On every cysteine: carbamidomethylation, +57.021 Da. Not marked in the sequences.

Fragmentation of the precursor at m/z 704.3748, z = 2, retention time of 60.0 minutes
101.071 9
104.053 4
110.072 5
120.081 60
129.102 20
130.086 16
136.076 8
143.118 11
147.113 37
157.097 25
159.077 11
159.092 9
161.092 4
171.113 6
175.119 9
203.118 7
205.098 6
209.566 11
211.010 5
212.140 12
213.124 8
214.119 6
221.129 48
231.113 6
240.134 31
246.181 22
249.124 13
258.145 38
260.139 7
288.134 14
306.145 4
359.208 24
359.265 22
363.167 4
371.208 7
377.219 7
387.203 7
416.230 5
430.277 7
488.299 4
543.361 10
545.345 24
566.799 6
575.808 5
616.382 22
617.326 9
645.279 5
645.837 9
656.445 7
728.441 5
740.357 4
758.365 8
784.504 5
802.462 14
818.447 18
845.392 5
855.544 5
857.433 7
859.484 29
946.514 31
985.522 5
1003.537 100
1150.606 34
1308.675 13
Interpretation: VGTFGSGWAWLVK
How sure: 99%
Calculated monoisotopic mass: 1406.7347 Da
Protein match: Superoxide dismutase (sodA, Q0KE13)
Protein's organism: Cupriavidus necator
Specificity: one end was not made by the enzyme
Fragment annotation: 147.11 y1 | 246.18 y2 | 359.27 y3 | 545.35 y4 | 616.38 y5 | 802.46 y6 | 859.48 y7 | 946.51 y8 | 1003.54 y9 | 1150.61 y10 | 575.81 y10++ | 1308.68 y12 | 157.10 b2 | 258.15 b3 | 130.09 y1-NH3 | 985.52 y9-H2O | 566.80 y10-H2O++ | 617.33 y11-H2O++ | 645.84 y12-H2O++ | 240.13 b3-H2O | 387.20 b4-H2O | 845.39 b9-H2O | 129.10 a2 | 159.08 internal-GT | 205.10 internal-FG | 221.13 internal-TF-CO | 231.11 internal-TF-H2O | 249.12 internal-TF | 288.13 internal-GTF-H2O | 306.15 internal-GTF | 363.17 internal-GTFG | 371.21 internal-AWL | 120.08 immonium F | 159.09 immonium W

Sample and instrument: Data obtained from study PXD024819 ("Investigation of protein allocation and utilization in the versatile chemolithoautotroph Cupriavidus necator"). The sample originates from Cupriavidus necator H16. Sample details: strain: H16 (DSM 428); genome: GCA_000009285.2; material: whole cells; setting: chemostat steady state; medium: minimal medium, ammonium limitation (fructose carbon source); dilution rate: 0.25 per hour. Protease used: trypsin. The spectra come from Q Exactive HF, and fragmentation was by HCD.